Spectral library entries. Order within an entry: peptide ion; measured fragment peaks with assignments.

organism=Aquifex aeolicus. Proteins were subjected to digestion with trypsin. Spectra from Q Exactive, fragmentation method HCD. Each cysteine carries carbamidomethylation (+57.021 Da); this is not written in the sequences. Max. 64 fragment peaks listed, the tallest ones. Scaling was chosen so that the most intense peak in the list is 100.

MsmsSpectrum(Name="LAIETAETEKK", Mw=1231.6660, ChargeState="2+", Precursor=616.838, peak_mz=[1119.572, 1048.556, 1022.789, 935.470, 917.463, 875.072, 853.964, 806.425, 705.373, 598.401, 560.300, 537.747, 524.781, 506.776, 505.302, 501.275, 390.241, 389.242, 382.672, 375.184, 372.178, 358.161, 357.220, 357.178, 354.165, 340.151, 298.212, 277.159, 275.207, 274.188, 260.197, 258.145, 258.109, 246.145, 243.134, 240.098, 229.118, 228.135, 227.176, 225.123, 215.139, 197.128, 185.129, 175.119, 157.134, 157.098], ab=[23, 42, 13, 100, 26, 15, 15, 89, 27, 17, 20, 25, 39, 14, 16, 27, 32, 21, 11, 16, 19, 24, 11, 31, 26, 40, 11, 12, 14, 14, 22, 12, 38, 41, 56, 70, 32, 59, 17, 14, 75, 31, 75, 34, 45, 11], assignment=["y(10)", "y(9)", "", "y(8)", "y(8)-18", "", "", "y(7)", "y(6)", "", "y(10)^2+", "", "y(9)^2+", "", "y(4)", "", "", "", "", "", "", "", "", "", "", "", "b(3)", "", "y(2)", "", "", "", "", "", "", "", "", "", "", "", "", "", "b(2)", "", "a(2)", ""])
Conf.: 99%

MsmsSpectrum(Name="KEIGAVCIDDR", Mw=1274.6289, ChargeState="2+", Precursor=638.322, peak_mz=[1147.549, 1018.495, 1001.593, 977.459, 905.412, 813.834, 777.349, 629.813, 620.845, 569.835, 452.226, 420.121, 401.181, 353.221, 315.166, 290.146, 275.126, 260.197, 258.100, 240.134, 218.150, 215.139, 215.104, 204.134, 200.103, 197.128, 175.118], ab=[55, 59, 91, 50, 100, 21, 22, 24, 67, 61, 44, 33, 30, 20, 23, 56, 84, 61, 40, 32, 34, 35, 15, 41, 22, 19, 53], assignment=["y(10)", "y(9)", "", "", "y(8)", "", "y(6)", "precursor-17^2+", "", "", "", "", "", "b(3)-18", "", "y(2)", "", "", "", "b(2)-18", "", "", "", "", "", "", "y(1)"])
Conf.: 99%

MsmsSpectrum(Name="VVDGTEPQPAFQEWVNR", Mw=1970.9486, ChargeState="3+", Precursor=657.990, peak_mz=[1371.674, 1146.567, 1129.538, 1049.515, 1038.498, 994.482, 978.477, 943.443, 853.422, 831.410, 826.393, 814.385, 808.387, 715.361, 703.351, 686.338, 677.832, 649.845, 628.258, 601.283, 583.271, 574.306, 573.788, 573.273, 565.271, 502.214, 484.200, 472.240, 454.230, 444.228, 441.213, 413.701, 407.204, 403.146, 394.209, 388.230, 385.135, 355.161, 350.182, 337.150, 328.127, 326.244, 325.187, 322.186, 316.166, 314.170, 289.161, 277.118, 276.134, 274.103, 256.093, 249.123, 244.165, 237.098, 226.118, 213.159, 213.087, 201.123, 199.144, 198.123, 175.119, 171.149, 169.097, 159.092], ab=[13, 100, 8, 21, 7, 7, 67, 5, 18, 43, 22, 10, 7, 6, 47, 7, 4, 4, 5, 23, 15, 46, 26, 5, 7, 13, 9, 6, 5, 7, 9, 5, 5, 8, 8, 18, 15, 8, 6, 8, 7, 6, 5, 7, 5, 4, 14, 6, 8, 5, 10, 7, 9, 7, 52, 5, 4, 5, 22, 6, 13, 49, 16, 8], assignment=["y(11)", "y(9)", "y(9)-17", "y(8)", "", "b(10)", "y(7)", "", "", "y(6)", "b(8)", "y(6)-17", "b(8)-18", "", "y(5)", "y(11)^2+", "y(11)-17^2+", "", "", "b(6)", "b(6)-18", "y(4)", "y(9)^2+", "", "y(9)-17^2+", "", "", "b(5)", "b(5)-18", "", "", "", "y(6)-18^2+", "internal DGTE", "internal PQPA", "y(3)", "", "internal EPQ", "", "internal EPQ-18", "", "", "", "", "internal PAF", "b(3)", "y(2)", "", "internal FQ", "internal DGT", "internal DGT-18", "", "", "", "internal PQ", "", "", "", "b(2)", "internal PQ-28", "y(1)", "a(2)", "internal PA", "immonium W"])
Conf.: 99%

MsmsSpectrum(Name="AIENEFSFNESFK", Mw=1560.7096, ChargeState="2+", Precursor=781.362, peak_mz=[1586.728, 1377.599, 1360.563, 1283.621, 1249.550, 1248.566, 1224.627, 1202.613, 1169.580, 1134.516, 1116.618, 1077.550, 1006.493, 1005.467, 948.502, 891.482, 858.397, 794.362, 793.876, 771.366, 763.434, 696.859, 624.300, 598.359, 593.329, 558.810, 557.255, 502.239, 501.238, 473.242, 447.233, 446.260, 402.171, 401.167, 392.158, 381.212, 375.131, 361.218, 355.163, 355.124, 317.218, 314.171, 302.097, 278.114, 257.124, 250.119, 249.159, 244.093, 243.134, 229.118, 227.175, 226.082, 213.159, 204.134, 201.123, 199.181, 186.087, 185.165, 185.128, 175.118, 173.128, 169.097, 159.091, 157.134], ab=[17, 29, 19, 32, 21, 39, 19, 29, 25, 24, 35, 14, 54, 88, 22, 15, 74, 14, 13, 26, 15, 25, 23, 18, 34, 16, 18, 23, 13, 15, 24, 13, 27, 12, 18, 26, 16, 23, 17, 13, 16, 14, 13, 52, 18, 66, 18, 26, 13, 14, 17, 18, 13, 26, 15, 18, 14, 14, 42, 17, 28, 23, 20, 100], assignment=["", "y(11)", "y(11)-17", "", "", "y(10)", "", "", "", "y(9)", "", "", "", "y(8)", "", "", "y(7)", "", "", "y(6)", "", "", "y(5)", "", "", "", "b(5)", "", "", "", "", "", "", "", "", "y(3)", "", "", "", "", "", "b(3)", "", "", "", "", "", "", "", "", "", "", "", "", "", "", "", "", "b(2)", "", "", "", "", "a(2)"])
Conf.: 99%

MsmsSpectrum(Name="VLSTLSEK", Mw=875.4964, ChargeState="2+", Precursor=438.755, peak_mz=[777.436, 774.400, 762.354, 761.383, 759.423, 744.341, 693.358, 674.341, 664.352, 659.372, 647.323, 646.344, 641.361, 629.316, 628.333, 616.335, 614.353, 611.308, 585.409, 578.312, 577.318, 546.317, 530.330, 518.284, 487.204, 486.338, 476.271, 468.242, 417.246, 413.205, 404.165, 389.240, 380.157, 374.118, 371.192, 363.187, 361.739, 346.124, 304.162, 292.141, 288.202, 284.160, 276.154, 271.049, 258.145, 245.077, 243.134, 240.134, 237.122, 229.119, 217.082, 215.139, 213.160, 201.124, 197.129, 195.087, 192.102, 189.087, 185.165, 183.113, 175.119, 173.129, 171.076, 157.133], ab=[29, 11, 42, 11, 5, 3, 3, 8, 100, 31, 13, 7, 4, 3, 3, 3, 9, 3, 7, 3, 8, 3, 19, 4, 3, 11, 8, 3, 23, 3, 3, 7, 4, 9, 3, 18, 8, 7, 6, 3, 4, 7, 12, 4, 19, 7, 4, 5, 3, 8, 20, 7, 16, 17, 9, 3, 4, 12, 64, 7, 15, 4, 12, 5], assignment=["y(7)", "", "", "", "y(7)-18", "", "", "", "y(6)", "", "y(6)-17", "y(6)-18", "", "", "", "", "", "", "", "", "y(5)", "", "", "", "", "", "y(4)", "", "", "", "", "", "", "", "", "y(3)", "", "", "", "", "", "", "y(2)", "", "y(2)-18", "", "", "", "", "", "internal SE", "internal TL", "b(2)", "internal LS", "internal TL-18", "", "", "internal ST", "a(2)", "internal LS-18", "", "internal LS-28", "internal ST-18", ""])
Conf.: 99%